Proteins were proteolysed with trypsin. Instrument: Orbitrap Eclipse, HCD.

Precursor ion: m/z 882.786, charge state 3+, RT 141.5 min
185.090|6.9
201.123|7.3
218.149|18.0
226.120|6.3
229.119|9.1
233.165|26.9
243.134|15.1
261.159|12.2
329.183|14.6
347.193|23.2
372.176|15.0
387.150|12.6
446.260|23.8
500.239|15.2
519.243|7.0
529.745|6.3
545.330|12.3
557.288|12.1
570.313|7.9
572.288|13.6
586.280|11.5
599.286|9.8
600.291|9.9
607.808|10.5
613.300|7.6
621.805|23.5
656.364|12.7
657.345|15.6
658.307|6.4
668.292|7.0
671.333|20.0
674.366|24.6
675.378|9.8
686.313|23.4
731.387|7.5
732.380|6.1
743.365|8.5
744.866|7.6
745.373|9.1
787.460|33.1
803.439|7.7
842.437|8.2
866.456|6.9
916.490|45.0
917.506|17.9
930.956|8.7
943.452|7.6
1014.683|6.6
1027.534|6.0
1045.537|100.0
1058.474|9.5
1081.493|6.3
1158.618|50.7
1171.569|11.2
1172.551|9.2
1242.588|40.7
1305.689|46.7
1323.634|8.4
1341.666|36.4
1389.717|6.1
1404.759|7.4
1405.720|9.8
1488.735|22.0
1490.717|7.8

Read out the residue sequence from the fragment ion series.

Charge 3+ and m/z 882.786 put the neutral mass of the precursor at 2645.336 Da.

y series, reading in from the C-terminus, initial value water plus a proton (19.018):
y2 218.149: +199.131 = a mass that would fit A + K
y3 347.193: +129.044 = E
y4 446.260: +99.067 = V
y5 545.330: +99.070 = V
y6 674.366: +129.036 = E
y7 787.460: +113.094 = L/I
y8 916.490: +129.030 = E
y9 1045.537: +129.047 = E
y10 1158.618: +113.081 = L/I
y11 1305.689: +147.071 = F
y12 1404.759: +99.070 = V
Last y -> MH+ (whole peptide): 1241.58 = a gap of unknown composition

b ladder as read from the N-terminus, with a proton (1.007) as the base:
b2 185.090: +184.083 = a mass that would fit P + S
b4 387.150: +202.060 = a mass that would fit A + M, or D + S
b5 500.239: +113.089 = L/I
b6 686.313: +186.074 = W
b8 943.452: +257.139 = a mass that would fit E + K, or R + T
b9 1058.474: +115.022 = D
b10 1171.569: +113.095 = L/I
b11 1242.588: +71.019 = A
b12 1341.666: +99.078 = V
b13 1488.735: +147.069 = F

That gives [184.083 Da][202.060 Da]LW[257.139 Da]DLAVFLEELEVVE[199.131 Da]; these steps do not settle the rest. Read L as L or I.

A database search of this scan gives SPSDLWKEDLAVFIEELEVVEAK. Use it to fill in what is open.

SP weighs 184.085, for the gap of 184.083.
SD weighs 202.059, for the gap of 202.060.
KE weighs 257.138, for the gap of 257.139.
AK weighs 199.132, for the gap of 199.131.
Whole peptide: calculated 2645.348 Da, measured 2645.336.

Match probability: 0.99
What each peak is: 185.090 is b2; 201.123 is y2-NH3; 218.149 is y2; 229.119 is int DL; 233.165 is int FI-CO; 243.134 is int IE; 261.159 is int FI; 329.183 is y3-H2O; 347.193 is y3; 372.176 is int IEE; 387.150 is b4; 446.260 is y4; 500.239 is b5; 519.243 is int FIEE; 529.745 is b9 2+; 545.330 is y5; 586.280 is b10 2+; 613.300 is b11-NH3 2+; 621.805 is b11 2+; 656.364 is y6-H2O; 657.345 is y6-NH3; 668.292 is b6-H2O; 671.333 is b12 2+; 674.366 is y6; 686.313 is b6; 744.866 is b13 2+; 745.373 is b13 2+ isotope; 787.460 is y7; 916.490 is y8; 943.452 is b8; 1027.534 is y9-H2O; 1045.537 is y9; 1058.474 is b9; 1158.618 is y10; 1171.569 is b10; 1242.588 is b11; 1305.689 is y11; 1323.634 is b12-H2O; 1341.666 is b12; 1404.759 is y12; 1488.735 is b13